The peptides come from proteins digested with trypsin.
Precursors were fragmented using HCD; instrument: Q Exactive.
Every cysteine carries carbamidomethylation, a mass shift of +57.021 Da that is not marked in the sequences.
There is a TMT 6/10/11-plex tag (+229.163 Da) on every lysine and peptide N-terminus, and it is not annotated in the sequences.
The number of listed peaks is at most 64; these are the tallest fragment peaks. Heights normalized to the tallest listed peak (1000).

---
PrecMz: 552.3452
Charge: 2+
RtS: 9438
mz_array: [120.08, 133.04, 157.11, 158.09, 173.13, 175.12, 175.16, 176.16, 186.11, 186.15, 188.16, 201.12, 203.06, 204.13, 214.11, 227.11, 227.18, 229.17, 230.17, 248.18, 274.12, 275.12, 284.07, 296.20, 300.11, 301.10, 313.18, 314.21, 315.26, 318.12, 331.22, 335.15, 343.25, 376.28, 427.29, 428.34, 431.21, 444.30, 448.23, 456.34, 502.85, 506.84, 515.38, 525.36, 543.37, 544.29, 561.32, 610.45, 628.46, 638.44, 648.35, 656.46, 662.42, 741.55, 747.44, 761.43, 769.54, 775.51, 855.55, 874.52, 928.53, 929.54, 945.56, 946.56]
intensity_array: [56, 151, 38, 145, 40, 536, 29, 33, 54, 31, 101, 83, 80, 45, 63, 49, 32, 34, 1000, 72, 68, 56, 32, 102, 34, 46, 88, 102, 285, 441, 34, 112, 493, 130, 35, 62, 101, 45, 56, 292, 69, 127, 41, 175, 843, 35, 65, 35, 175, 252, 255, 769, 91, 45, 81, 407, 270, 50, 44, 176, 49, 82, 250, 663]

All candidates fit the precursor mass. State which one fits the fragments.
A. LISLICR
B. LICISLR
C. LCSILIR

Choice A (LISLICR). Match counts for b and y ions: 11 for A, 5 for B and 3 for C.

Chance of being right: 99%
Peak annotations: 175.12 is y1, 335.15 is y2, 448.23 is y3, 561.32 is y4, 648.35 is y5, 761.43 is y6, 343.25 is b1, 456.34 is b2, 543.37 is b3, 656.46 is b4, 769.54 is b5, 157.11 is y1-H2O, 158.09 is y1-NH3, 318.12 is y2-NH3, 431.21 is y3-NH3, 544.29 is y4-NH3, 525.36 is b3-H2O, 638.44 is b4-H2O, 315.26 is a1, 428.34 is a2, 628.46 is a4, 741.55 is a5, 173.13 is IS-CO internal, 201.12 is IS internal, 227.18 is LI internal, 274.12 is IC internal, 296.20 is ISL-H2O internal, 314.21 is ISL internal, 427.29 is ISLI internal, 133.04 is immonium C(cam), 230.17 is tag ion